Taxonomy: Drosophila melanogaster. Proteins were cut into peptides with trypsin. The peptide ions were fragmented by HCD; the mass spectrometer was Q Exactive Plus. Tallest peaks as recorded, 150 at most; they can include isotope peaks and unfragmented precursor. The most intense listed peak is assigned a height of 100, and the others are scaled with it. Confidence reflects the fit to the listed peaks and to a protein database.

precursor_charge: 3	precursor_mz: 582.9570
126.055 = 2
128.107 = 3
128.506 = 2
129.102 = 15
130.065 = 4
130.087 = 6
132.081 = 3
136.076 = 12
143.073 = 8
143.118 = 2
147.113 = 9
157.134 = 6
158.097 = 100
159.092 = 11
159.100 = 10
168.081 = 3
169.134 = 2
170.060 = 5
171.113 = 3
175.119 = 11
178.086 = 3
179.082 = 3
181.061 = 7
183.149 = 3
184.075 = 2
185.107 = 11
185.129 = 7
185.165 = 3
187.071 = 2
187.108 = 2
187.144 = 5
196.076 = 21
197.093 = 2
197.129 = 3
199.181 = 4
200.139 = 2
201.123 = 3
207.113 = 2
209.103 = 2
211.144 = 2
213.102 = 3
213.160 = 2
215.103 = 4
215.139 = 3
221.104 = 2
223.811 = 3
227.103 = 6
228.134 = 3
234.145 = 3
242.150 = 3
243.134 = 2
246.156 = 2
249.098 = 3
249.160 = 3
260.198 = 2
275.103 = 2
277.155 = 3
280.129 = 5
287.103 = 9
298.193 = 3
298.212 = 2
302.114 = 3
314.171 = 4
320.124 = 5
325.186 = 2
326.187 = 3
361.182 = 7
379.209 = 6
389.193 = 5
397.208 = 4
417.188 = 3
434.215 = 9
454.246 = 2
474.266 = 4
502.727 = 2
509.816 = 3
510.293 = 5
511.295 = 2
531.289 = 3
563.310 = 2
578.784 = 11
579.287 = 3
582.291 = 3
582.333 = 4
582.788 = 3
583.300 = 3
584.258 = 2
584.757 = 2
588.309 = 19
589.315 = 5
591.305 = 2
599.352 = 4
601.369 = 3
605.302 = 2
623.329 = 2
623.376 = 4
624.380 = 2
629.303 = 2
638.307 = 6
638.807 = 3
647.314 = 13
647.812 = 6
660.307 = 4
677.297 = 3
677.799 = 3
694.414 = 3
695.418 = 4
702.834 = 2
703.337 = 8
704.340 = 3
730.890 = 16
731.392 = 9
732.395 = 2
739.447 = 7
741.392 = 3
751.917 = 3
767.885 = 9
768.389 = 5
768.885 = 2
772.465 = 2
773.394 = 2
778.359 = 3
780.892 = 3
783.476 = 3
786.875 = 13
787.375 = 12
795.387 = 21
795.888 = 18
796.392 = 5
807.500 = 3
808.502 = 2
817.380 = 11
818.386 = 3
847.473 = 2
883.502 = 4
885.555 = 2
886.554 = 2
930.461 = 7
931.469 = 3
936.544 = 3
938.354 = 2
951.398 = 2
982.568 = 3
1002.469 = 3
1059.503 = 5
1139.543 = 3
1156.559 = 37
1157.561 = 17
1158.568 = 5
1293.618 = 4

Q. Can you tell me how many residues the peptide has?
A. The peptide is 15 residues long.

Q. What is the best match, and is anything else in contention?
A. (+26.02)-WLQHPEINDGGLGER
Match confidence: 0.85

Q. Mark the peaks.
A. 159.092 (Imm-W), 175.119 (y1), 185.107 (a1), 213.102 (b1), 228.134 (internal GGL), 298.193 (a2), 326.187 (b2), 361.182 (y3), 379.209 (internal LQH), 454.246 (b3), 474.266 (y4), 531.289 (y5), 563.310 (a4), 578.784 (y11++), 579.287 (y11++ iso1), 588.309 (y6), 589.315 (y6 iso1), 591.305 (b4), 638.307 (y12-H2O++), 638.807 (y12-H2O++ iso1), 647.314 (y12++), 647.812 (y12++ iso1), 702.834 (y13-NH3++), 703.337 (y7), 704.340 (y7 iso1), 767.885 (y14++), 768.389 (y14++ iso1), 768.885 (y14++ iso2), 778.359 (b14-NH3++), 786.875 (b14++), 787.375 (b14++ iso1), 817.380 (y8), 818.386 (y8 iso1), 930.461 (y9), 931.469 (y9 iso1), 1059.503 (y10), 1139.543 (y11-NH3), 1156.559 (y11), 1157.561 (y11 iso1), 1158.568 (y11 iso2), 1293.618 (y12)

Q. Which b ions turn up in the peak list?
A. b1, b2, b3, b4 and b14.

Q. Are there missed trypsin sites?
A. Missed cleavages: none.